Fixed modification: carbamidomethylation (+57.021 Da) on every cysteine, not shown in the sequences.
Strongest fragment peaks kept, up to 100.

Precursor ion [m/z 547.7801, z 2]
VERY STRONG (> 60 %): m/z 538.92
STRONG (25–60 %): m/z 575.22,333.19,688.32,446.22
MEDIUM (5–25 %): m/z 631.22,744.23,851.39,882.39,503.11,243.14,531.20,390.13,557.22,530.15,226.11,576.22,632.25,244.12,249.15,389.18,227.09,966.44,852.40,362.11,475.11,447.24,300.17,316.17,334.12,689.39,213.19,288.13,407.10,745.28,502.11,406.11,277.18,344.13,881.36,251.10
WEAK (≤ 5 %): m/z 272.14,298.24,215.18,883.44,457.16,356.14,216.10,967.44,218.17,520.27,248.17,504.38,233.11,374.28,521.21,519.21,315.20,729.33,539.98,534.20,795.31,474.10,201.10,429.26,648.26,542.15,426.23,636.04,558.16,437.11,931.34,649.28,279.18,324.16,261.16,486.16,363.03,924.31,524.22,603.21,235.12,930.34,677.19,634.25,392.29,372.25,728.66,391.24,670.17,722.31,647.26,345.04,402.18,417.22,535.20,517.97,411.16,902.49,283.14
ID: QDYLELWK
Est. probability: 0.99
Could also be: none close
PTMs: none
Chemical formula: C52H75N11O15
Bond coverage: 6 of 7
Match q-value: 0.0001
From protein: Uncharacterized N-acetyltransferase YlbP (ylbP, O34468)
Location: 77-84
Peak annotations: 226.11 -> b(2)-H2O, 333.19 -> y(2), 389.18 -> b(3)-H2O, 390.13 -> b(3)-NH3, 391.24 -> b(3)-NH3 13C, 407.10 -> b(3), 446.22 -> y(3), 447.24 -> y(3) 13C, 503.11 -> b(4)-NH3, 520.27 -> b(4), 538.92 -> p-H2O++, 557.22 -> y(4)-H2O, 575.22 -> y(4), 576.22 -> y(4) 13C, 631.22 -> b(5)-H2O, 688.32 -> y(5), 689.39 -> y(5) 13C, 744.23 -> b(6)-H2O, 851.39 -> y(6), 852.40 -> y(6) 13C, 930.34 -> b(7)-H2O, 931.34 -> b(7)-NH3, 966.44 -> y(7), 967.44 -> y(7) 13C

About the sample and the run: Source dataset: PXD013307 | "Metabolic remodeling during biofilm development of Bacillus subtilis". Sampled organism(s): Bacillus subtilis subsp. subtilis NCIB 3610 = ATCC 6051 = DSM 10. Recorded for this sample: strain: NCIB 3610; material: pellicle biofilm cells; time: 32 h. Protease for the digest: trypsin. Peptide fragmentation: HCD. Expect fragment mass errors of up to 0.5 m/z.